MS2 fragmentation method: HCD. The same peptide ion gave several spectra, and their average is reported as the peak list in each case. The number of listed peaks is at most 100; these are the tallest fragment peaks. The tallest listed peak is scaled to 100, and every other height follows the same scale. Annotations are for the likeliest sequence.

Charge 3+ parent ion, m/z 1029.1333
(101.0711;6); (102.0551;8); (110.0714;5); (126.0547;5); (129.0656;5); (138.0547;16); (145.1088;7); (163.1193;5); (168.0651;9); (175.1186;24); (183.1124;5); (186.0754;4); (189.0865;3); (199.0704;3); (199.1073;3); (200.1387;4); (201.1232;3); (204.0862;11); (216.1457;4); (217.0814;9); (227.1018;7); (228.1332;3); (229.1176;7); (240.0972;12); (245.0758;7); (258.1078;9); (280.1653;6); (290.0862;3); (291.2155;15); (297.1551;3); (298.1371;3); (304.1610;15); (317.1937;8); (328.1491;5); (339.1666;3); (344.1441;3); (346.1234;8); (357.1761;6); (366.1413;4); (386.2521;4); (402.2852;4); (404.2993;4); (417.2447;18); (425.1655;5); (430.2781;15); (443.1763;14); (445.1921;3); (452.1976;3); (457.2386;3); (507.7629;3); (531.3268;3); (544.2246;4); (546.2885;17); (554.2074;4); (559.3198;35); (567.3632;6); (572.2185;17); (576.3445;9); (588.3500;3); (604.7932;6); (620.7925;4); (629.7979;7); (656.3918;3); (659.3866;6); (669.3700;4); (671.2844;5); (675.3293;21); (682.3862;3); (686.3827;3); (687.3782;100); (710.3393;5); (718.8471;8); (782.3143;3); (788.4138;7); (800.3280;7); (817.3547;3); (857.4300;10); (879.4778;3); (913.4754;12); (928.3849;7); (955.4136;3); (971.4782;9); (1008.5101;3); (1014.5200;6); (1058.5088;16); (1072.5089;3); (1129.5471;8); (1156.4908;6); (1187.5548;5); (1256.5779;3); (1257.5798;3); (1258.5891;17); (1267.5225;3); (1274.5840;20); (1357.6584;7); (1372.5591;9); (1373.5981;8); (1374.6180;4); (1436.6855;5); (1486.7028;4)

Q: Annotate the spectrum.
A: 101.0711 = immonium Q, 102.0551 = immonium E, 145.1088 = whole tag, 175.1186 = y1, 189.0865 = internal-TD-CO, 199.0704 = internal-TD-H2O, 199.1073 = internal-PE-CO, 200.1387 = internal-QV-CO, 201.1232 = internal-EV-CO, 216.1457 = b1, 217.0814 = internal-TD, 227.1018 = internal-PE, 228.1332 = internal-QV, 229.1176 = internal-EV, 240.0972 = internal-EQ-H2O, 245.0758 = internal-DE, 258.1078 = internal-EQ, 304.1610 = y2, 317.1937 = b2, 328.1491 = internal-PET, 339.1666 = internal-VEQ-H2O, 344.1441 = internal-DEV, 346.1234 = internal-ETD, 357.1761 = internal-VEQ, 402.2852 = a3, 417.2447 = y3, 430.2781 = b3, 443.1763 = internal-PETD, 445.1921 = internal-TDEV, 531.3268 = a4, 546.2885 = y4, 559.3198 = b4, 572.2185 = internal-PETDE, 659.3866 = a5, 669.3700 = b5-H2O, 671.2844 = internal-PETDEV, 675.3293 = y5, 687.3782 = b5, 788.4138 = y6, 857.4300 = y7-H3PO4, 913.4754 = b7, 955.4136 = y7, 971.4782 = y8-H3PO4, 1014.5200 = b8, 1058.5088 = y9-H3PO4, 1129.5471 = b9, 1156.4908 = y9, 1187.5548 = y10-H3PO4, 1258.5891 = b10, 1267.5225 = y10-H2O, 1274.5840 = y11-H3PO4, 1357.6584 = b11, 1372.5591 = y11, 1486.7028 = b12

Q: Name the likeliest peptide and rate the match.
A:
1. [iTRAQ4plex]-ATLEQPETDEVEQVSESNS[Phospho]IEELER: confident

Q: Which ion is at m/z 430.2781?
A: At m/z 430.2781 the ion is b3, which denotes the first 3 residues (ATL), charge 1+.

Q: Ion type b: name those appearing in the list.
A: b1, b2, b3, b4, b5, b7, b8, b9, b10, b11 and b12.